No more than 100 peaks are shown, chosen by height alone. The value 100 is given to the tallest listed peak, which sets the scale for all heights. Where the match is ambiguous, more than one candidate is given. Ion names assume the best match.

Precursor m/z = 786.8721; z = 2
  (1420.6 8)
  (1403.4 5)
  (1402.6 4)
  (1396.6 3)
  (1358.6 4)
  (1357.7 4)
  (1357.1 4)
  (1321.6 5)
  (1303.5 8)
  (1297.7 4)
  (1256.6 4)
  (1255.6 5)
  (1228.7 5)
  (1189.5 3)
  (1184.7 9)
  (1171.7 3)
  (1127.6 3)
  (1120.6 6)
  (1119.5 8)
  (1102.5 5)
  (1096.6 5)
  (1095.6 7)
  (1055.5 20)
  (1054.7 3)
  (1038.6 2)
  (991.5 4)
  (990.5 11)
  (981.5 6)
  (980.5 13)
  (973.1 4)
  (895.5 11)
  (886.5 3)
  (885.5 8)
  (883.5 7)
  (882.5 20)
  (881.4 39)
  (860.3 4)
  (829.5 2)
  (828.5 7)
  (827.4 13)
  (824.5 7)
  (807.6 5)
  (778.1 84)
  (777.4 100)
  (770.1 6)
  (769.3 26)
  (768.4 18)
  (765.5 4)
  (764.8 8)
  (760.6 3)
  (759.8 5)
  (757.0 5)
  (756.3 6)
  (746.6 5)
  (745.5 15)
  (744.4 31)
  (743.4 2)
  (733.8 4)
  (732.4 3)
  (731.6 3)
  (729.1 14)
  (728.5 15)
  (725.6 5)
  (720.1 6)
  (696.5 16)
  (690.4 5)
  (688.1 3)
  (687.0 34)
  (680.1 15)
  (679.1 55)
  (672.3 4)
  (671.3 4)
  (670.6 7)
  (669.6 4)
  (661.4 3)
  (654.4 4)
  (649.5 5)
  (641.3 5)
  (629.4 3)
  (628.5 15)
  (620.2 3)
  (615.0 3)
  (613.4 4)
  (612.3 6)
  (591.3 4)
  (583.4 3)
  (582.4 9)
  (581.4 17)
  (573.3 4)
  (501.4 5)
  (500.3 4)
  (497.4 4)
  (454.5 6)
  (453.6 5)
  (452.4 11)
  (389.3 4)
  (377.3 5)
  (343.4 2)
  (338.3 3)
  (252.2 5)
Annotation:
y2	252.2
y4	454.5
y5	582.4
y6	696.5
y7	824.5
y8	895.5
y9	1055.5
y10	1184.7
y11	1297.7
b3	389.3
b8	991.5
b9	1119.5
b11	1321.6
b12	1420.6
y9-NH3	1038.6
b4-H2O	500.3
b5-NH3	661.4
b6-NH3	732.4
b9-NH3	1102.5
b10-NH3	1189.5
b12-H2O	1402.6
p-H2O++	778.1
y5 iso1	583.4
b9 iso1	1120.6
Top candidate: QFLEC(+57.02)AQNQSDVK(+6.02) (99%)
Monoisotopic mass: 1571.7345 Da | Mass error: -3.1 ppm | Neutral mass: 1571.730 Da

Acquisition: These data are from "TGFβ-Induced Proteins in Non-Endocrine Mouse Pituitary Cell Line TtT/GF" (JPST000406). Sample species: Mus musculus. The sample: strain: TtT/GF; material: cultured cells; silac mix: vehicle (light) and TGFβ (heavy); fraction: fraction 3. Proteolysis was carried out with trypsin. Recorded on LTQ Orbitrap. Fragment m/z values are accurate only to about 0.5.